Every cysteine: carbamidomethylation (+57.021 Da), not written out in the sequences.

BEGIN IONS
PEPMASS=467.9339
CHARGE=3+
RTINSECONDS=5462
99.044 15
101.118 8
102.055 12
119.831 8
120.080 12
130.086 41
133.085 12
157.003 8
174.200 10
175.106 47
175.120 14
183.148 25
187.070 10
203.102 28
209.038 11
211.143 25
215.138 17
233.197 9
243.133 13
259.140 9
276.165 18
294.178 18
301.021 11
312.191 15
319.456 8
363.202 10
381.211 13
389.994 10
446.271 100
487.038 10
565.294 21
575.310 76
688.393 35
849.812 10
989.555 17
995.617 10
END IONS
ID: TTPLTSILEGITR - 0.99
Modifications: none
Monoisotopic mass: 1400.7875 Da
Precursor mass error: -5.4 ppm
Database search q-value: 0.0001
Source protein: Branched-chain-amino-acid aminotransferase (ilvE, A0A0K2GA12)
Protein positions: 208-220
Taxon: Nitrospira moscoviensis
Neutral mass: 1400.780 Da
Order not shown by the fragments: P3-L4, T5-I7, G10-I11
Fragment ions: 102.055: imm(E), 175.106: a2, 175.120: y1, 183.148: int. PL-CO, 187.070: int. EG, 203.102: b2, 211.143: int. PL, 215.138: int. LT, 243.133: int. LE, 259.140: y2-NH3, 276.165: y2, 294.178: int. TPL-H2O, 312.191: int. TPL, 446.271: y4, 575.310: y5, 688.393: y6, 989.555: y9

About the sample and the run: Sample species: Nitrospira moscoviensis. Digestion of the proteins employed trypsin. Which instrument? Q Exactive.